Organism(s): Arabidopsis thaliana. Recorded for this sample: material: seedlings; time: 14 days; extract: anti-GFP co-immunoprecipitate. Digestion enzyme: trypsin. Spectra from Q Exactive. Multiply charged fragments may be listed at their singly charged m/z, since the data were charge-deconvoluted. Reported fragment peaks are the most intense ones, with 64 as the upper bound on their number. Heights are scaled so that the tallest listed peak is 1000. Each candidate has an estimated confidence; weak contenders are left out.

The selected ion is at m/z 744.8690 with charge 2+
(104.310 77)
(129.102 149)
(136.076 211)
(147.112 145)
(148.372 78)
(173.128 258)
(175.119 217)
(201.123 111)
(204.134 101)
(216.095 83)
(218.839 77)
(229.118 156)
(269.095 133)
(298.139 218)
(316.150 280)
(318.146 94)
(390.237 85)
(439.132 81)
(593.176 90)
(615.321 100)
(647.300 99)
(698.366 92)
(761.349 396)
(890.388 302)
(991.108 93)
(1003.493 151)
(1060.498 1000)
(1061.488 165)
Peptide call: LDSIGLENTE[Carbamidomethyl]ANR - medium
Measured neutral mass: 1487.723 Da
Assigned peaks:
y1+: 175.119
y5+: 647.300
y6+: 761.349
y7+: 890.388
y8+: 1003.493
y9+: 1060.498
b2+: 229.118
b3+: 316.150
b3-H2O+: 298.139
a2+: 201.123
NT internal: 216.095